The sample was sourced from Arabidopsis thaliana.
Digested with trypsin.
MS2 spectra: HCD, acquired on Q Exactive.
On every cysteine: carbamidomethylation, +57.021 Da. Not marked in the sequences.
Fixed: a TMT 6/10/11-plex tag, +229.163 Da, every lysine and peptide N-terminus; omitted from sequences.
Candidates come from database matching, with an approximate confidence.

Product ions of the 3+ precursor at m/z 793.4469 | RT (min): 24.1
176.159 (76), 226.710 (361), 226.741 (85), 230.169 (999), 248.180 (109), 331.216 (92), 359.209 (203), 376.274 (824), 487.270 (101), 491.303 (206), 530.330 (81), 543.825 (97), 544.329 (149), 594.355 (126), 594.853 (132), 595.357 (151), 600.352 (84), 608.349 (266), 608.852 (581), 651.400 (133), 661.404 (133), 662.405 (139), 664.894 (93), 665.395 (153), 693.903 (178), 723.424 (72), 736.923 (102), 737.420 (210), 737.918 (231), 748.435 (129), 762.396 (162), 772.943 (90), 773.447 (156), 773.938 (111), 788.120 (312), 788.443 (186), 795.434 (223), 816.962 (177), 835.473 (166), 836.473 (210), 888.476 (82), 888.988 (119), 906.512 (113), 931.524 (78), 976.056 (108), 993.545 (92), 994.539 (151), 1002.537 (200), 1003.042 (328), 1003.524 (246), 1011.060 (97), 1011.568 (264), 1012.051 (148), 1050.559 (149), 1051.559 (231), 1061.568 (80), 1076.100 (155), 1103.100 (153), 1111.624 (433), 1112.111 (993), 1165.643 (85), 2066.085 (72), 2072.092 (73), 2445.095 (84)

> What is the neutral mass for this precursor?
First m/z − 1.00728, then × 3: 2377.319 Da.

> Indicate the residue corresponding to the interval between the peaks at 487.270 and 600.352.
The separation is 113.082, consistent with leucine or isoleucine (L/I) at residue mass 113.084.

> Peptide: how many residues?
17 residues long.

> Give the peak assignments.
{"230.17": "tag ion", "359.21": "b1", "376.27": "y1", "487.27": "b3", "491.30": "y2", "543.83": "b6^2+", "600.35": "b4", "608.35": "b7^2+", "661.40": "y4", "664.89": "b8^2+", "736.92": "b10^2+", "748.44": "y5", "835.47": "y6", "888.48": "y7-H2O", "906.51": "y7", "993.55": "y8", "1050.56": "y9"}

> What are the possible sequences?
EAGLKEEIGSASSGIDK (99%)

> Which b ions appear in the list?
b1, b3, b4, b6, b7, b8 and b10.

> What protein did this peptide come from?
6-phosphogluconate dehydrogenase, decarboxylating 1, chloroplastic (PGD1, Q9SH69), residues 311 to 327 (other genes whose proteins hold it: 2).

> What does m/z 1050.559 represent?
The peak at m/z 1050.559 comes from y9, that is, the last 9 residues (GSASSGIDK), charge 1+.

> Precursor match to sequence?
Calculation gives m/z 793.4509, hence an error of -5.1 ppm.